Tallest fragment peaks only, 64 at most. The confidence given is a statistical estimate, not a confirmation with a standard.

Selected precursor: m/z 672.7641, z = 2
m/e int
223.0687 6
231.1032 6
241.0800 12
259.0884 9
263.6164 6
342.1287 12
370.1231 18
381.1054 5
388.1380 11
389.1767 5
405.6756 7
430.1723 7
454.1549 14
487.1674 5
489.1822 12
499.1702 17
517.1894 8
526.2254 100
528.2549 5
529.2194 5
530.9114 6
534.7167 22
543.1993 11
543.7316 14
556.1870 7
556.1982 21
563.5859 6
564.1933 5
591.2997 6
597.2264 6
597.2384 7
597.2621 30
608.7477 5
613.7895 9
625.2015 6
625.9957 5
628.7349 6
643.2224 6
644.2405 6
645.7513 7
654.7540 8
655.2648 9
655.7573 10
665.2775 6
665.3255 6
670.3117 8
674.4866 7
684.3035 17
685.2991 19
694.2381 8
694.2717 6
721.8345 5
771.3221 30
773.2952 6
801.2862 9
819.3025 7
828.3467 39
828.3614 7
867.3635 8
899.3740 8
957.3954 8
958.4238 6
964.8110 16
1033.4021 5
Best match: EEEEGSSAPEGSH
ID confidence: 99%
Competing matches: none
Molecular formula: C52H77N15O27
Error: +1.7 ppm
Neutral mass: 1343.514 Da
Order taken from the database: P9-H13
Identified fragments:
241.0800,b2-H2O
259.0884,b2
370.1231,b3-H2O
388.1380,b3
405.6756,y9-H2O++
499.1702,b4-H2O
526.2254,y5
534.7167,y11-H2O++
556.1870,b5-H2O
597.2621,y6
643.2224,b6-H2O
684.3035,y7
771.3221,y8
801.2862,b8-H2O
819.3025,b8
828.3467,y9
957.3954,y10

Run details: Origin (species): Mus musculus. Sample conditions: material: plasma; extract: endogenous peptide extract. The workflow contained no protease digestion step. Tandem mass spectra were obtained on timsTOF HT.